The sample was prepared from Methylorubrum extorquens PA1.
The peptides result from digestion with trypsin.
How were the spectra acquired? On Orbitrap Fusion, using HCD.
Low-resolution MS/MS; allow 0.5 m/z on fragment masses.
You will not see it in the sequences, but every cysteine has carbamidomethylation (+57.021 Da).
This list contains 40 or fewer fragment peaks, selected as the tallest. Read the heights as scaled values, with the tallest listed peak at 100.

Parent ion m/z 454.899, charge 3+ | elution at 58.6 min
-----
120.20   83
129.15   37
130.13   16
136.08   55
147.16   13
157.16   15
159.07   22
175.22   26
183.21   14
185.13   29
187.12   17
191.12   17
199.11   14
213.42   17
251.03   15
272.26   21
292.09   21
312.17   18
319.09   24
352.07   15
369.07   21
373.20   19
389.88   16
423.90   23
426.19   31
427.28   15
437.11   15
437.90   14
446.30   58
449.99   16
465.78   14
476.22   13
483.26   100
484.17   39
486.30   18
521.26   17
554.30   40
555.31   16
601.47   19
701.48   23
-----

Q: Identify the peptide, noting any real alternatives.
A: ADYQLAFAGGPPR [99%]

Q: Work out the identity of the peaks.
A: 175.22 [y1], 272.26 [y2], 369.07 [y3], 426.19 [y4], 483.26 [y5], 554.30 [y6], 701.48 [y7], 187.12 [b2], 157.16 [y1-18], 159.07 [a2], 120.20 [F immonium], 136.08 [Y immonium], 484.17 [y5 M+1], 555.31 [y6 M+1]

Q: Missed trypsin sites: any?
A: None present.

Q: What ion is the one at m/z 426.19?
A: It is y4 at m/z 426.19: the last 4 residues (GPPR), charge 1+.